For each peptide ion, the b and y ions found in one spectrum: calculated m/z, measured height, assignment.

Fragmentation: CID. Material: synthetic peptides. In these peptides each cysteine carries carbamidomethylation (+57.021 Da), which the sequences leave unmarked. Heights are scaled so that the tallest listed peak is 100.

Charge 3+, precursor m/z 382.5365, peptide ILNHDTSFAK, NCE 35
147.113 1 y1
183.113 1 y3^2
218.150 1 y2
226.629 1 y4^2
227.175 17 b2
239.642 2 b4^2
277.153 1 y5^2
297.156 7 b5^2
334.666 1 y6^2
341.218 1 b3
347.680 1 b6^2
365.218 6 y3
391.196 1 b7^2
403.196 5 y7^2
452.250 10 y4
460.217 100 y8^2
464.730 1 b8^2
478.277 1 b4
500.248 1 b9^2
516.759 75 y9^2
553.298 5 y5
593.304 1 b5
668.325 5 y6
694.352 1 b6
781.384 1 b7
805.384 1 y7
928.452 1 b8

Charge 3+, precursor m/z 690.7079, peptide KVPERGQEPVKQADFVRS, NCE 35
228.171 1 b2
262.151 1 y2
312.161 1 y5^2
325.223 1 b3
334.198 1 b6^2
361.219 1 y3
398.227 1 b7^2
454.266 1 b4
462.749 1 b8^2
475.756 4 y8^2
508.288 13 y4
511.275 2 b9^2
525.291 1 y9^2
560.809 3 b10^2
573.817 8 y10^2
610.367 1 b5
623.315 3 y5
624.857 5 b11^2
638.338 5 y11^2
667.389 1 b6
694.352 1 y6
702.367 1 y12^2
724.404 2 b13^2
730.878 1 y13^2
781.918 12 b14^2
795.447 1 b7
808.929 4 y14^2
822.410 11 y7
855.452 1 b15^2
873.450 1 y15^2
904.986 2 b16^2
921.977 100 y16^2
924.490 8 b8
950.505 4 y8
971.511 10 y17^2
1021.543 3 b9
1049.574 1 y9
1120.611 2 b10
1146.627 2 y10
1248.706 1 b11
1275.669 1 y11
1403.728 1 y12
1460.749 1 y13

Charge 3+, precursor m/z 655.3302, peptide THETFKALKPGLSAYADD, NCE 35
235.106 1 b4^2
239.114 7 b2
249.072 11 y2
320.109 5 y3
368.156 5 b3
372.687 1 b6^2
408.206 2 b7^2
464.748 5 b8^2
469.204 2 b4
483.172 5 y4
528.795 21 b9^2
554.209 3 y5
575.293 1 y11^2
577.322 5 b10^2
605.833 14 b11^2
616.273 6 b5
641.241 5 y6
662.375 3 b12^2
705.891 6 b13^2
741.409 24 b14^2
744.367 5 b6
748.393 2 y14^2
798.917 8 y15^2
811.347 1 y8
815.405 2 b7
822.941 51 b15^2
858.459 100 b16^2
863.438 31 y16^2
908.400 16 y9
915.973 51 b17^2
928.489 11 b8
1036.495 2 y10
1056.584 2 b9
1149.579 1 y11
1210.658 1 b11
1220.616 1 y12
1348.711 1 y13

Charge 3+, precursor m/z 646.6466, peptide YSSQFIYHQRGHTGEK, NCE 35
251.103 8 b2
276.155 1 y2
286.145 1 y5^2
314.656 1 y6^2
333.177 1 y3
338.135 1 b3
392.707 1 y7^2
434.225 3 y4
456.736 6 y8^2
466.193 2 b4
513.738 1 b8^2
525.265 9 y9^2
571.283 1 y5
577.767 3 b9^2
606.797 24 y10^2
613.262 2 b5
628.305 25 y6
655.817 1 b10^2
663.339 21 y11^2
684.328 1 b11^2
726.346 2 b6
736.873 49 y12^2
752.858 1 b12^2
784.406 1 y7
800.903 25 y13^2
803.381 4 b13^2
831.892 1 b14^2
844.419 100 y14^2
887.935 49 y15^2
889.409 2 b7
896.414 17 b15^2
912.465 1 y8
1026.468 2 b8
1049.524 2 y9
1154.526 1 b9
1212.587 1 y10

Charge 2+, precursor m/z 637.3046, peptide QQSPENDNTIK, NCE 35
257.124 7 b2
260.197 4 y2
295.661 1 y5^2
344.156 4 b3
361.245 5 y3
417.204 1 y7^2
441.209 1 b4
465.730 100 y8^2
475.287 12 y4
509.246 43 y9^2
570.252 1 b5
573.275 1 y10^2
590.314 12 y5
684.295 1 b6
704.357 17 y6
799.322 2 b7
833.400 5 y7
913.365 4 b8
930.453 46 y8
1014.412 1 b9
1017.485 26 y9
1127.496 1 b10
1145.543 1 y10

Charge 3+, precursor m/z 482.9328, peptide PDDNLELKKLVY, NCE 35
182.081 23 y1
213.087 6 b2
281.150 5 y2
325.715 1 y5^2
328.114 7 b3
394.234 1 y3
442.157 12 b4
446.779 2 y7^2
463.235 1 b8^2
503.321 1 y8^2
522.329 8 y4
555.241 15 b5
583.824 19 b10^2
633.359 100 b11^2
650.424 11 y5
684.284 14 b6
763.508 10 y6
797.368 2 b7
892.550 2 y7
925.463 1 b8
1005.634 1 y8
1053.557 2 b9
1119.677 1 y9
1166.642 1 b10

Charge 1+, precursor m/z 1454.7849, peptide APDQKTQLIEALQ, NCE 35
412.183 1 b4
460.240 1 y4
540.278 3 b5
573.324 1 y5
641.325 1 b6
686.408 1 y6
769.384 5 b7
814.467 1 y7
882.468 11 b8
915.515 1 y8
995.552 30 b9
1043.609 2 y9
1124.595 23 b10
1171.668 14 y10
1195.632 40 b11
1286.695 20 y11
1308.716 100 b12
1383.748 1 y12

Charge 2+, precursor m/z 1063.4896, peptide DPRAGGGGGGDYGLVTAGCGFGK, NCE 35
351.203 1 y3
369.188 1 b3
408.224 1 y4
440.225 1 b4
497.247 1 b5
530.726 1 b12^2
533.771 1 y11^2
559.237 1 b13^2
568.255 1 y5
611.290 1 b7
615.779 1 b14^2
625.276 1 y6
665.313 1 b15^2
668.311 1 b8
672.816 1 y13^2
696.313 1 y7
782.354 2 b10
797.361 1 y8
815.370 1 y18^2
843.881 1 y19^2
879.399 1 y20^2
896.429 1 y9
897.381 1 b11
957.450 1 y21^2
961.926 1 b21^2
990.437 1 b22^2
1005.976 100 y22^2
1009.514 1 y10
1066.535 1 y11
1117.466 1 b13
1229.598 3 y12
1230.550 1 b14
1329.618 1 b15
1344.625 1 y13
1401.647 1 y14
1430.666 1 b16
1458.668 1 y15
1501.703 1 b17
1515.690 1 y16
1558.724 1 b18
1572.711 1 y17
1629.733 1 y18
1686.754 1 y19
1718.755 1 b19
1757.791 1 y20
1775.777 1 b20
1922.845 1 b21
1979.866 1 b22

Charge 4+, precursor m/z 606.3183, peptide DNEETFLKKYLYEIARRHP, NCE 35
189.115 1 y4^3
212.794 6 y5^3
230.077 11 b2
253.130 1 y2
283.169 1 y4^2
293.503 1 y7^3
347.858 1 y8^3
359.120 5 b3
369.189 1 b9^3
375.230 16 y6^2
385.552 2 y9^3
409.231 1 y3
423.543 1 b10^3
439.907 13 y10^3
461.238 1 b11^3
488.162 3 b4
489.232 3 b8^2
515.593 1 b12^3
521.283 32 y8^2
553.280 3 b9^2
558.607 3 b13^3
562.998 16 y13^3
565.332 5 y4
577.825 100 y9^2
589.210 7 b5
596.301 1 b14^3
612.021 11 y14^3
634.812 4 b10^2
636.369 1 y5
659.357 49 y10^2
691.354 4 b11^2
723.404 23 y11^2
736.278 4 b6
749.453 1 y6
769.734 21 b18^3
769.746 21 y18^3
772.885 1 b12^2
787.452 6 y12^2
837.406 3 b13^2
843.994 4 y13^2
849.362 2 b7
878.495 1 y7
893.949 1 b14^2
917.528 1 y14^2
968.052 1 y15^2
977.457 1 b8
1032.573 1 y16^2
1041.559 1 y8
1085.568 1 b17^2
1105.552 2 b9
1445.801 1 y11

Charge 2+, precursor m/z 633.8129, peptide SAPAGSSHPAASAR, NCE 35
246.156 1 y2
256.129 1 b3
327.166 1 b4
333.188 1 y3
348.159 1 b8^2
355.191 1 y7^2
384.188 1 b5
396.685 1 b9^2
404.225 1 y4
442.223 1 y9^2
470.733 4 y10^2
471.220 1 b6
475.262 1 y5
506.252 1 y11^2
511.239 1 b12^2
546.757 1 b13^2
554.778 100 y12^2
558.252 1 b7
572.315 16 y6
590.297 2 y13^2
695.311 6 b8
709.374 6 y7
792.363 1 b9
796.406 4 y8
863.401 1 b10
883.438 3 y9
934.438 1 b11
940.460 5 y10
1011.497 2 y11
1021.470 1 b12
1092.507 1 b13
1108.549 1 y12

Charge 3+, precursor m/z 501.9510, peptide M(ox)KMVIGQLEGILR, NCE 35
175.119 11 y1
201.147 5 y3^2
204.093 1 b3^2
253.627 2 b4^2
276.138 1 b2
288.203 15 y2
294.179 3 y5^2
310.169 6 b5^2
338.680 3 b6^2
350.721 20 y6^2
401.287 16 y3
402.709 18 b7^2
407.178 3 b3
414.751 8 y7^2
443.261 26 y8^2
458.309 100 y4
459.251 60 b8^2
506.247 5 b4
523.772 24 b9^2
549.338 3 y10^2
552.283 9 b10^2
587.351 90 y5
608.825 5 b11^2
614.858 7 y11^2
619.331 41 b5
665.367 8 b12^2
676.352 7 b6
678.905 6 y12^2
700.435 39 y6
804.411 22 b7
828.494 2 y7
885.515 7 y8
917.495 6 b8
998.599 1 y9
1046.537 1 b9
1097.668 1 y10
1103.559 1 b10